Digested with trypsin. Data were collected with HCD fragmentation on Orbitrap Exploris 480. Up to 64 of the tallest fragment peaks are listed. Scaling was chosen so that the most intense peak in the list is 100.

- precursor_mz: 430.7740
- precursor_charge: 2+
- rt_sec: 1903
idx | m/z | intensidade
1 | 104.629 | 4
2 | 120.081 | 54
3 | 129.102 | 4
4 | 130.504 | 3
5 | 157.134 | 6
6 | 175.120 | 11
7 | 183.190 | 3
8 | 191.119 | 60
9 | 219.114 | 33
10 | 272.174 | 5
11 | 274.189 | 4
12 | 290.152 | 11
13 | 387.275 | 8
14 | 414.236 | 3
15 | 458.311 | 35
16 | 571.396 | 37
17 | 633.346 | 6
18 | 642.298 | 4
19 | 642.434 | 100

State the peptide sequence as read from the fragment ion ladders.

Precursor at m/z 430.7740 and 2+, hence neutral mass 859.533 Da.

From the C-terminus, the y series, with water plus one proton (19.018) as its origin:
y1 175.120: +156.102 = R
y2 274.189: +99.069 = V
y3 387.275: +113.086 = L/I
y4 458.311: +71.036 = A
y5 571.396: +113.085 = L/I
y6 642.434: +71.038 = A
Last y ion to MH+: 218.11 = a gap that may be A + F (this step gives no order)

b series, reading in from the N-terminus, initial value a proton (1.007):
b2 219.114: +218.107 = a gap that may be A + F (this step gives no order)
b3 290.152: +71.038 = A

That gives [218.107]ALALVR; these steps do not settle the rest. L is written for L/I.

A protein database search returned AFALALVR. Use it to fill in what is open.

Gap 218.107 -> AF (218.106)
Peptide mass: 859.528 Da (calculated).

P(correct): 0.99
Peak identities:
120.081,immonium F
175.120,y1
191.119,a2
219.114,b2
274.189,y2
290.152,b3
387.275,y3
458.311,y4
571.396,y5
642.434,y6